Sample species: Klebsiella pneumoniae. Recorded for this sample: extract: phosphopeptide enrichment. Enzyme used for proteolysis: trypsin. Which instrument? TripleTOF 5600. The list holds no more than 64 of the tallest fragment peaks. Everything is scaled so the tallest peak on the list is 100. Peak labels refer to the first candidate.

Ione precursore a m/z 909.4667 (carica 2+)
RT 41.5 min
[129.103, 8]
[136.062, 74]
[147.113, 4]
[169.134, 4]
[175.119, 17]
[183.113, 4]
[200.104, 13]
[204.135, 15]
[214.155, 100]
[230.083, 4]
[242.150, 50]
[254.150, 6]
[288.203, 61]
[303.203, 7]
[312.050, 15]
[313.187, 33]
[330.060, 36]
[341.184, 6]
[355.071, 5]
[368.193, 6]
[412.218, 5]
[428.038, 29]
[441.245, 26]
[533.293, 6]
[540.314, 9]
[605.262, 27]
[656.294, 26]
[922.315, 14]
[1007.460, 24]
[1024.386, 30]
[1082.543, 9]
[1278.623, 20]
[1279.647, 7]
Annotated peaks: 147.113 = y1 +K; 204.135 = y2 +G; 303.203 = y3 +V; 533.293 = y5 +ET; 1007.460 = y10; 1278.623 = y13 +GTI; 242.150 = b2 +(+57.02)-AI; 313.187 = b3 +A; 441.245 = b4 +Q; 540.314 = b5 +V; 129.103 = y1-H2O; 214.155 = a2; 200.104 = internal AQ
Candidates, best first: {"(+57.02)-AIAQVGTISANSDETVGK": "likely, 70%"}